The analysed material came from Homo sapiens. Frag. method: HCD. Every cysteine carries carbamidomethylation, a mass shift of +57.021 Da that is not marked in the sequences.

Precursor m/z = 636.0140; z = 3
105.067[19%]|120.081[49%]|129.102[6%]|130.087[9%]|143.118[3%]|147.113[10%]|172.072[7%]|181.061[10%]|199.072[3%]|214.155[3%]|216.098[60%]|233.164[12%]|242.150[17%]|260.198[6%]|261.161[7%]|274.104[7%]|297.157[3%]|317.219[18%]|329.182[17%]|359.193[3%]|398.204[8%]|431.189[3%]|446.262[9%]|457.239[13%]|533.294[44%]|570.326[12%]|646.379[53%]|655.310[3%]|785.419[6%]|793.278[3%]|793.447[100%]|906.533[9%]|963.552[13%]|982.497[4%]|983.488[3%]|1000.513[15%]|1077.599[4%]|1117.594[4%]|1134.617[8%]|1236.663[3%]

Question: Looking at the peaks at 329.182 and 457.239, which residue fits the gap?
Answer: Peak-to-peak difference 128.057; matches glutamine (Q), residue mass 128.059.

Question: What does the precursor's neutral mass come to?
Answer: 1905.020 Da, where the mass equals 3 times (m/z − 1.00728).

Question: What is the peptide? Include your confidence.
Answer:
1) SQLQLTTGNGLFLSEGLK: 99%

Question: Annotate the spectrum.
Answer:
- 120.081: imm F
- 129.102: y1-H2O
- 130.087: y1-NH3
- 147.113: y1
- 172.072: int(GN)
- 199.072: b2-NH3
- 214.155: int(QL-CO)
- 216.098: b2
- 233.164: int(LF-CO)
- 242.150: int(QL)
- 260.198: y2
- 261.161: int(LF)
- 274.104: int(SEG)
- 317.219: y3
- 329.182: b3
- 446.262: y4
- 457.239: b4
- 533.294: y5
- 570.326: b5
- 646.379: y6
- 793.447: y7
- 906.533: y8
- 963.552: y9
- 982.497: b10-H2O
- 983.488: b10-NH3
- 1000.513: b10
- 1077.599: y10
- 1117.594: y11-NH3
- 1134.617: y11

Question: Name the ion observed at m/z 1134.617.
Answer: m/z 1134.617, ion y11, the last 11 residues (GNGLFLSEGLK), charge 1+.

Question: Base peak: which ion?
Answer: Ion: y7. m/z: 793.447. Corresponds to the last 7 residues (FLSEGLK), charge 1+.

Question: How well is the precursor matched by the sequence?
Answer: The calculated value is m/z 636.0142, and the resulting error is -0.3 ppm.